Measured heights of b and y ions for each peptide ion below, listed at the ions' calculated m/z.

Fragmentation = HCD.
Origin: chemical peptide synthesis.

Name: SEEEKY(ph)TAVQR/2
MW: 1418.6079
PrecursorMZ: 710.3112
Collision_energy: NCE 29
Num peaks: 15
175.119 55 y1
217.082 52 b2
303.178 40 y2
346.124 33 b3
402.246 16 y3
473.231 41 y7^2
475.167 31 b4
537.753 59 y8^2
574.331 57 y5
602.274 60 y9^2
817.360 100 y6
846.292 25 b6
945.455 61 y7
1074.498 14 y8
1117.445 11 b9

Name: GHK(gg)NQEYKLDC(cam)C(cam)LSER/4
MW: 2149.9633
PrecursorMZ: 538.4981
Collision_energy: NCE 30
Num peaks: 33
175.119 13 y1
195.088 12 b2
196.100 2 y3^2
252.642 2 y4^2
276.138 2 b4^2
304.162 8 y2
332.658 2 y5^2
340.167 3 b5^2
391.194 100 y3
404.688 5 b6^2
412.673 2 y6^2
437.226 4 b3
443.218 2 b10^3
496.561 6 b11^3
504.278 44 y4
534.241 2 y12^3
550.268 2 b8^2
551.268 4 b4
590.776 7 y9^2
606.810 4 b9^2
652.968 1 y14^3
664.308 26 y5
672.308 17 y10^2
679.327 3 b5
698.655 4 y15^3
736.829 8 y11^2
744.338 16 b11^2
808.370 3 b6
824.339 13 y6
857.880 2 y13^2
939.366 4 y7
971.433 3 b7
1052.450 6 y8

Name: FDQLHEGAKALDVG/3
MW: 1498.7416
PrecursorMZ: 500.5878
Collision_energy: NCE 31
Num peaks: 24
175.108 28 y2
263.103 41 b2
290.135 2 y3
321.156 9 b5^2
385.677 4 b6^2
391.161 22 b3
498.759 35 y10^2
504.245 3 b4
513.754 5 b9^2
549.272 20 b10^2
555.301 15 y11^2
602.351 8 y6
605.814 17 b11^2
619.330 23 y12^2
641.304 11 b5
663.328 100 b12^2
676.844 93 y13^2
712.862 5 b13^2
730.409 12 y8
770.347 5 b6
859.452 12 y9
996.511 10 y10
1026.500 3 b9
1109.595 3 y11

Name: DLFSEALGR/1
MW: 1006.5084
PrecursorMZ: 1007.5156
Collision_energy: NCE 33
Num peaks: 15
175.119 28 y1
229.118 17 b2
232.140 8 y2
345.224 7 y3
376.187 20 b3
416.262 45 y4
463.219 9 b4
545.304 5 y5
592.261 9 b5
632.336 6 y6
663.298 25 b6
776.383 4 b7
779.405 6 y7
833.404 1 b8
892.489 100 y8

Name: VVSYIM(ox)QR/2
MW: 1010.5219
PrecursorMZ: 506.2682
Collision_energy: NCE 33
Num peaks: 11
175.119 12 y1
199.144 33 b2
282.152 1 y4^2
286.176 5 b3
303.178 5 y2
363.684 2 y5^2
450.213 14 y3
563.297 24 y4
726.360 15 y5
813.392 100 y6
912.461 11 y7

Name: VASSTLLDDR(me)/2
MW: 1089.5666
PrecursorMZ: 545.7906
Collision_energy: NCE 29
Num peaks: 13
171.113 69 b2
189.135 28 y1
258.145 14 b3
304.162 70 y2
373.706 4 y6^2
419.188 44 y3
532.273 80 y4
559.309 5 b6
645.357 40 y5
746.404 34 y6
833.436 33 y7
920.468 100 y8
991.505 23 y9

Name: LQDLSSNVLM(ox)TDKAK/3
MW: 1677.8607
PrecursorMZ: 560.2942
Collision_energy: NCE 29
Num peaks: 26
147.113 6 y1
218.150 4 y2
242.150 31 b2
346.245 7 y3
355.181 2 y6^2
357.177 13 b3
411.723 4 y7^2
461.272 4 y4
470.261 2 b4
518.279 4 y9^2
557.293 1 b5
561.795 13 y10^2
562.320 14 y5
605.311 31 y11^2
644.325 1 b6
661.853 21 y12^2
709.355 20 y6
719.366 100 y13^2
766.885 1 b14^2
783.396 20 y14^2
822.439 23 y7
857.436 4 b8
921.507 6 y8
1035.550 4 y9
1122.582 5 y10
1209.614 7 y11

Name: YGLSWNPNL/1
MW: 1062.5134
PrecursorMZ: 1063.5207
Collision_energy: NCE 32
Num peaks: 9
221.092 8 b2
246.145 16 y2
334.176 10 b3
343.198 100 y3
421.208 12 b4
457.241 26 y4
607.287 5 b5
721.330 14 b6
818.383 3 b7

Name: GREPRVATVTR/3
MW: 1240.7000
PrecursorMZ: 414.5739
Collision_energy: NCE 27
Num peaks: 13
175.119 6 y1
214.130 4 b2
298.667 5 b5^2
343.172 32 b3
375.235 2 y3
434.243 2 b8^2
450.275 100 y8^2
476.283 6 y4
483.778 5 b9^2
514.796 7 y9^2
534.301 6 b10^2
547.320 6 y5
646.388 4 y6

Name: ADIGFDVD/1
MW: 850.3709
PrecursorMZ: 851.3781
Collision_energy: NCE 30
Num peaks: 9
187.071 25 b2
233.113 52 y2
300.155 54 b3
357.177 100 b4
495.209 11 y4
504.245 48 b5
619.272 66 b6
665.314 15 y6
718.341 18 b7

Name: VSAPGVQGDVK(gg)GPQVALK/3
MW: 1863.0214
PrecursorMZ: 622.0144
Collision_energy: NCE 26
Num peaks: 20
147.113 2 y1
187.108 7 b2
258.145 1 b3
260.197 1 y2
331.234 3 y3
412.219 1 b5
477.790 5 y8^2
527.324 3 y9^2
613.349 2 y11^2
655.414 4 y6
677.378 3 y12^2
712.435 14 y7
726.912 2 y13^2
755.423 6 y14^2
803.949 100 y15^2
811.394 1 b9
839.468 26 y16^2
882.984 19 y17^2
954.573 4 y8
1225.690 2 y11

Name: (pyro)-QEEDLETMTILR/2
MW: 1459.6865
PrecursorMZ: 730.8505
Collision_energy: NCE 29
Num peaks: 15
175.119 21 y1
241.082 21 b2
288.203 28 y2
370.124 15 b3
401.287 19 y3
485.151 92 b4
502.335 43 y4
598.235 24 b5
633.375 38 y5
727.278 10 b6
734.423 100 y6
828.326 5 b7
863.466 90 y7
976.550 15 y8
1091.577 9 y9

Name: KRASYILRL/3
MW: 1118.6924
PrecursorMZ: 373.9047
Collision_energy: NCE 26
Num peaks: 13
201.147 2 y3^2
257.689 5 y4^2
288.203 19 y2
303.672 4 b5^2
339.221 2 y5^2
360.214 2 b6^2
401.287 100 y3
443.272 3 b4
496.306 7 y8^2
514.371 42 y4
606.336 12 b5
677.434 4 y5
719.420 1 b6

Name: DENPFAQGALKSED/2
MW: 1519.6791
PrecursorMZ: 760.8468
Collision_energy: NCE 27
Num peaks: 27
134.045 3 y1
245.077 70 b2
263.087 4 y2
350.119 17 y3
359.120 42 b3
456.173 14 b4
478.214 43 y4
533.264 4 y10^2
581.791 100 y11^2
591.298 22 y5
603.241 10 b5
629.807 6 b12^2
638.812 26 y12^2
662.336 9 y6
674.278 18 b6
719.357 55 y7
802.337 10 b7
847.416 21 y8
859.358 6 b8
918.453 41 y9
930.395 12 b9
1043.479 12 b10
1065.521 15 y10
1162.574 64 y11
1258.606 6 b12
1276.617 8 y12
1387.649 2 b13